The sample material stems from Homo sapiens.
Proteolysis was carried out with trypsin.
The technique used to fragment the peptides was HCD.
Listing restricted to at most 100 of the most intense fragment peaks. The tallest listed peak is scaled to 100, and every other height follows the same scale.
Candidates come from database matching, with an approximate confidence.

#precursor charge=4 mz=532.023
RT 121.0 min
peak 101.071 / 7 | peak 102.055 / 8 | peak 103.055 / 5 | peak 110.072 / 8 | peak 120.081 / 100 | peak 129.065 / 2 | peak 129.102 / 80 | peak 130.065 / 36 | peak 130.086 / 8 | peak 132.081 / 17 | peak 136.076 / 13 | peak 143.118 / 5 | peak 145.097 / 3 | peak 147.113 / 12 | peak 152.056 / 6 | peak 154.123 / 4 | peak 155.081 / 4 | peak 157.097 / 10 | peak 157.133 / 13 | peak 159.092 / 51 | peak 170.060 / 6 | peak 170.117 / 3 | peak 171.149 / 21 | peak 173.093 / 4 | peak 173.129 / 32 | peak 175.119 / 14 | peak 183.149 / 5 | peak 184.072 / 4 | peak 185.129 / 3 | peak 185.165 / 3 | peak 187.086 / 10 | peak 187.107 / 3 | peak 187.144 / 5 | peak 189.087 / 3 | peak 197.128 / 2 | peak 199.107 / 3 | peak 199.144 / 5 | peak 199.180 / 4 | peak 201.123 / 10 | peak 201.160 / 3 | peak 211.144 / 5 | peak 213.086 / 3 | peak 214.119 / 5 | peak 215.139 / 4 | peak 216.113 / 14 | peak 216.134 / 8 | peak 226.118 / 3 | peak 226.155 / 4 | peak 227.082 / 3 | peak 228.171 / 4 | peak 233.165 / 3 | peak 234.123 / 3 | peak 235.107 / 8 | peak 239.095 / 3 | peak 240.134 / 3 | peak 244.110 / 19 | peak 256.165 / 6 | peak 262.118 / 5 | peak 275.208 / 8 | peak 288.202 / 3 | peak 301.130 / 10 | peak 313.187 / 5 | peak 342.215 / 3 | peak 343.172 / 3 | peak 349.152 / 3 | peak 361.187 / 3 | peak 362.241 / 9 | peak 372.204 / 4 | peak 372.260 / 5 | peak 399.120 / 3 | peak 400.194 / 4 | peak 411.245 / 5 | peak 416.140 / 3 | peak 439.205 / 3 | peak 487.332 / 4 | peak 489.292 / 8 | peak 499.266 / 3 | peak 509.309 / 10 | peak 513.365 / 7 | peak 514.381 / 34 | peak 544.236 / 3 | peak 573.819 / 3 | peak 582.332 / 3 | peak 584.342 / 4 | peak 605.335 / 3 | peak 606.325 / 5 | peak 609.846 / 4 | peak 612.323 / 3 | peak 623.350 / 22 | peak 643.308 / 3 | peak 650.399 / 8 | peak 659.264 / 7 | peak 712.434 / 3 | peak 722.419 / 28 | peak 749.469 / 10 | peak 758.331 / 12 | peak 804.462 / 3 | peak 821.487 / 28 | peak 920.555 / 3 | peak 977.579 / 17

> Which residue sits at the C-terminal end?
Lysine (K)

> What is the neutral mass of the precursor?
Applying (m/z − 1.00728) × 4 yields 2124.063 Da.

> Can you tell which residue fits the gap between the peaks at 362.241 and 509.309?
A residue mass of 147.068, that of phenylalanine (F), matches the observed gap of 147.068.

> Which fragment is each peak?
147.113 [y1 +K], 275.208 [y2 +K], 362.241 [y3 +S], 509.309 [y4 +F], 623.350 [y5 +N], 722.419 [y6 +V], 821.487 [y7 +V], 411.245 [y7++], 920.555 [y8 +V], 977.579 [y9 +G], 489.292 [y9++], 582.332 [y10++ +W], 228.171 [b2 +VK], 342.215 [b3 +N], 643.308 [b6 +EGD], 758.331 [b7 +D], 129.102 [y1-H2O], 130.086 [y1-NH3], 605.335 [y5-H2O], 606.325 [y5-NH3], 804.462 [y7-NH3], 573.819 [y10-NH3++], 211.144 [b2-NH3], 256.165 [internal GVV], 301.130 [internal GWG], 313.187 [internal VVN], 349.152 [internal NFS], 361.187 [internal VNF], 416.140 [internal NEGD], 102.055 [imm. E], 120.081 [imm. F], 159.092 [imm. W]

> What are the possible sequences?
VKNEGDDFGWGVVVNFSKK
Confidence: 99%
Competing matches: none